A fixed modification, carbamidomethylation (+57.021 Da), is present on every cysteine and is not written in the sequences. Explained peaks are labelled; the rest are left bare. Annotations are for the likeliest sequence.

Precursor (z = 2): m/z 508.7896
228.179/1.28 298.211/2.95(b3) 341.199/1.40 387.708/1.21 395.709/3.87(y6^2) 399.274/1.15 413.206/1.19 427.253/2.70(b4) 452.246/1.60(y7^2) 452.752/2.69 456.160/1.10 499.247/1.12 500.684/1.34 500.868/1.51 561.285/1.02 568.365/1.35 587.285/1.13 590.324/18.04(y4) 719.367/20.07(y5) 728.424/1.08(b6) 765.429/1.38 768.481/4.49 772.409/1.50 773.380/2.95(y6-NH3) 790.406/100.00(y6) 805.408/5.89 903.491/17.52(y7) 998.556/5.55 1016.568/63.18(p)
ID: ILAESK[+86.0368]NR
Posterior probability: 0.85
Error: -1.5 ppm; Share of listed intensity explained: 87%; Protein match: Low-density lipoprotein receptor-related protein 2 (Lrp2, A2ARV4); Protein positions: 415-422; Organism: Mus musculus; Residues the ladder does not order: S5-K6, N7-R8

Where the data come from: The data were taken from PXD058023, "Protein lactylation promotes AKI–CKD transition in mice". organism=Mus musculus. Protein cleavage by trypsin. Run on timsTOF Pro. The software merged each recognised isotope cluster into one peak at charge 1.